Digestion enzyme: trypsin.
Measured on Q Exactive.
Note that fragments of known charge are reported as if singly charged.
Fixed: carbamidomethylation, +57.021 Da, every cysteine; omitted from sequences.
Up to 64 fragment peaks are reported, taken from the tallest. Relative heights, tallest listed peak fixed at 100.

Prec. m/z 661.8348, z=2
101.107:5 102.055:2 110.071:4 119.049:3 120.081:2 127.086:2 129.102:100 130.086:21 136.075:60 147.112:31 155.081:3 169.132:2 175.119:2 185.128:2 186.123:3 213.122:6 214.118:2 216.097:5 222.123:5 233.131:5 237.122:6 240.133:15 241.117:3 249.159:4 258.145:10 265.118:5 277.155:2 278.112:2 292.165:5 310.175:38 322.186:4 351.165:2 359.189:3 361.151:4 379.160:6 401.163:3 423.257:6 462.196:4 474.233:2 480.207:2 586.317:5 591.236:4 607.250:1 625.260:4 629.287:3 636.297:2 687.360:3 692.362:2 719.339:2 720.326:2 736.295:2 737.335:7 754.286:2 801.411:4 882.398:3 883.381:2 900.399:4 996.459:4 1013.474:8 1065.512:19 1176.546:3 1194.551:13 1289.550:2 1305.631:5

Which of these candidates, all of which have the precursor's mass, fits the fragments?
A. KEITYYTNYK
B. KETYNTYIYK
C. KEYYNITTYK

Candidate B: KETYNTYIYK.

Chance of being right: 99%
What each peak is:
a1 101.11
Imm-E 102.06
y1-H2O 129.10
y1-NH3 130.09
Imm-Y 136.08
y1 147.11
int(NT) 216.10
int(TY-CO) 237.12
b2-H2O 240.13
b2-NH3 241.12
b2 258.15
int(TY) 265.12
int(YN) 278.11
y2-H2O 292.17
y2 310.18
b3 359.19
int(TYN) 379.16
y3 423.26
y7-NH3(2+) 474.23
int(TYNT) 480.21
y4 586.32
b5 636.30
y5 687.36
b6-H2O 719.34
b6-NH3 720.33
b6 737.34
y6 801.41
b7-H2O 882.40
b7-NH3 883.38
b7 900.40
b8-NH3 996.46
b8 1013.47
y8 1065.51
b9 1176.55
y9 1194.55